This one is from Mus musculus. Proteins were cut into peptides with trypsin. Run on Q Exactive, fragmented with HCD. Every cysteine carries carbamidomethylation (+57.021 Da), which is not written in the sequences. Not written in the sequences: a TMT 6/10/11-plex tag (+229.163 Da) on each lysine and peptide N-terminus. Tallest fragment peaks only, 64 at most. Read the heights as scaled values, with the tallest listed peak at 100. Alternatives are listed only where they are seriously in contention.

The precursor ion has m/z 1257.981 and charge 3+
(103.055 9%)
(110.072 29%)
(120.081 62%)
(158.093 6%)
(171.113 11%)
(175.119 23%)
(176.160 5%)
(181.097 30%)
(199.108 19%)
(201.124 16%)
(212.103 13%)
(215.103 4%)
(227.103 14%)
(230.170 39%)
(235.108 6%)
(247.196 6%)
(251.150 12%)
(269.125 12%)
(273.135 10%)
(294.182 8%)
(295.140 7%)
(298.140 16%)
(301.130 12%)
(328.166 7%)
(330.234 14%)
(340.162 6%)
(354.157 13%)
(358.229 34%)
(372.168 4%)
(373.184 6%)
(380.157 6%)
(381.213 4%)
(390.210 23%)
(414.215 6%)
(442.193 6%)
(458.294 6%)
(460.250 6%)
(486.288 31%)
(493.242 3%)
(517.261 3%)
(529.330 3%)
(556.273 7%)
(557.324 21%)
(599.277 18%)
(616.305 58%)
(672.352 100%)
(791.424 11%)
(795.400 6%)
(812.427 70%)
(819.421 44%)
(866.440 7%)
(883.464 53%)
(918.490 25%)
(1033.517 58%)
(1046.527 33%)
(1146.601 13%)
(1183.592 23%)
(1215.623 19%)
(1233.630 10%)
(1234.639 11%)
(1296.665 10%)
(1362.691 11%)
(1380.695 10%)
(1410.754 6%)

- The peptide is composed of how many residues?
  The peptide is 33 residues long.

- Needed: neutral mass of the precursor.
  3770.921 Da. Working: subtract the proton mass 1.00728 from the m/z, then multiply by 3.

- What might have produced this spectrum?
  QQADFVDLSFPTISSTGPNGAIIHYAPVPETNR (confidence 0.99)

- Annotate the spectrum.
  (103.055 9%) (?)
(110.072 29%) (imm. H)
(120.081 62%) (imm. F)
(158.093 6%) (y1-NH3)
(171.113 11%) (internal PT-CO)
(175.119 23%) (y1)
(176.160 5%) (?)
(181.097 30%) (internal PT-H2O)
(199.108 19%) (internal PT)
(201.124 16%) (internal LS)
(212.103 13%) (internal PN)
(215.103 4%) (internal VD)
(227.103 14%) (internal PE)
(230.170 39%) (tag ion)
(235.108 6%) (internal SF)
(247.196 6%) (?)
(251.150 12%) (internal IH)
(269.125 12%) (internal GPN)
(273.135 10%) (internal HY-CO)
(294.182 8%) (internal PVP)
(295.140 7%) (?)
(298.140 16%) (?)
(301.130 12%) (internal HY)
(328.166 7%) (?)
(330.234 14%) (a1)
(340.162 6%) (internal PNGA)
(354.157 13%) (?)
(358.229 34%) (b1)
(372.168 4%) (internal HYA)
(373.184 6%) (y3-NH3)
(380.157 6%) (?)
(381.213 4%) (?)
(390.210 23%) (y3)
(414.215 6%) (internal IHY)
(442.193 6%) (internal PETN)
(458.294 6%) (a2)
(460.250 6%) (?)
(486.288 31%) (b2)
(493.242 3%) (?)
(517.261 3%) (?)
(529.330 3%) (a3)
(556.273 7%) (?)
(557.324 21%) (b3)
(599.277 18%) (y5-NH3)
(616.305 58%) (y5)
(672.352 100%) (b4)
(791.424 11%) (a5)
(795.400 6%) (y7-NH3)
(812.427 70%) (y7)
(819.421 44%) (b5)
(866.440 7%) (y8-NH3)
(883.464 53%) (y8)
(918.490 25%) (b6)
(1033.517 58%) (b7)
(1046.527 33%) (y9)
(1146.601 13%) (b8)
(1183.592 23%) (y10)
(1215.623 19%) (b9-H2O)
(1233.630 10%) (b9)
(1234.639 11%) (b9 13C)
(1296.665 10%) (y11)
(1362.691 11%) (b10-H2O)
(1380.695 10%) (b10)
(1410.754 6%) (?)

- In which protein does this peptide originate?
  Xaa-Pro aminopeptidase 1 (Xpnpep1, Q6P1B1), residues 372 to 404.

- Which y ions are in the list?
  y1, y3, y5, y7, y8, y9, y10 and y11.

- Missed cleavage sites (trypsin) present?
  No missed cleavages.

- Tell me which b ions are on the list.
  b1, b2, b3, b4, b5, b6, b7, b8, b9 and b10.